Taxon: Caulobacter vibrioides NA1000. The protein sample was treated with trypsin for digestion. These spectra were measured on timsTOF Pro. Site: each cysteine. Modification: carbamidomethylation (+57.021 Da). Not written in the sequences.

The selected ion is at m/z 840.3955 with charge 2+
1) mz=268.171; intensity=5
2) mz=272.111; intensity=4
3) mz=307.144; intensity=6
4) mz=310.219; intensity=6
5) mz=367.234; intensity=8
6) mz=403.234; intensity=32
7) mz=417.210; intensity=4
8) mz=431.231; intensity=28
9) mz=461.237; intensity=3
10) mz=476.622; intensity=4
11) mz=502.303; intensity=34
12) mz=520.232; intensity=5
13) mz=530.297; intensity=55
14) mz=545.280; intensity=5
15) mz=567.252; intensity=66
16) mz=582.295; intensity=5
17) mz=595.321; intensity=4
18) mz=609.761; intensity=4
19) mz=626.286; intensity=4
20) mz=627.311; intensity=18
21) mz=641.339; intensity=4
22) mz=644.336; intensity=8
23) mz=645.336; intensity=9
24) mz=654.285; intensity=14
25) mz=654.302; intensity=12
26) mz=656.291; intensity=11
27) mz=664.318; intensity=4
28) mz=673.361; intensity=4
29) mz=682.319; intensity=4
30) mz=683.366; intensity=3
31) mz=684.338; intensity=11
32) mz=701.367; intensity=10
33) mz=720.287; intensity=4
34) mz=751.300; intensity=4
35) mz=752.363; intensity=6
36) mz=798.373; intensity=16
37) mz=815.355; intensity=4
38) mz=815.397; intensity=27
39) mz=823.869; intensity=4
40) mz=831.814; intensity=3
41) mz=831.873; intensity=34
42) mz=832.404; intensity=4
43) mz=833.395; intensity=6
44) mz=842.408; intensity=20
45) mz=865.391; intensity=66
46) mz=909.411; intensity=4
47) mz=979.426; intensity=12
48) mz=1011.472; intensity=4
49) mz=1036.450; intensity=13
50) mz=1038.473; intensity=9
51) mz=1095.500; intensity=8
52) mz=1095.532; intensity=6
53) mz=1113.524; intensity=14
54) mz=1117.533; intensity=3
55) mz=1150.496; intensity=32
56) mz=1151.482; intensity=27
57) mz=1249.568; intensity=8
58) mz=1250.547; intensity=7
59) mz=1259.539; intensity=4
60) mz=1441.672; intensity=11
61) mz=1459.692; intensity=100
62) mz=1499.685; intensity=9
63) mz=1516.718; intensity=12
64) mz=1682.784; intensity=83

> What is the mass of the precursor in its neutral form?
1678.776 Da. Working: subtract the proton mass 1.00728 from the m/z, then multiply by 2.

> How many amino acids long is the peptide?
15 amino acid residues.

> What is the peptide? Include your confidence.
{"YGPLVNGNPNSPYCK": "99%"}

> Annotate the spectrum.
mz,ion
307.14,y2
367.23,int(GPLV)
403.23,a4
431.23,b4
502.30,a5
530.30,b5
567.25,y4
595.32,int(PLVNGN)
627.31,b6-NH3
644.34,b6
654.29,y5
673.36,a7
684.34,b7-NH3
701.37,b7
751.30,y6-NH3
798.37,b8-NH3
815.40,b8
831.87,prec-NH3++
865.39,y7
979.43,y8
1036.45,y9
1095.53,b11-H2O
1113.52,b11
1150.50,y10
1249.57,y11
1441.67,y13-H2O
1459.69,y13
1499.69,y14-NH3
1516.72,y14

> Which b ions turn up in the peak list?
b4, b5, b6, b7, b8 and b11.

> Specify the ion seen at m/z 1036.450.
For m/z 1036.450, the assignment is y9: the last 9 residues (GNPNSPYCK), charge 1+.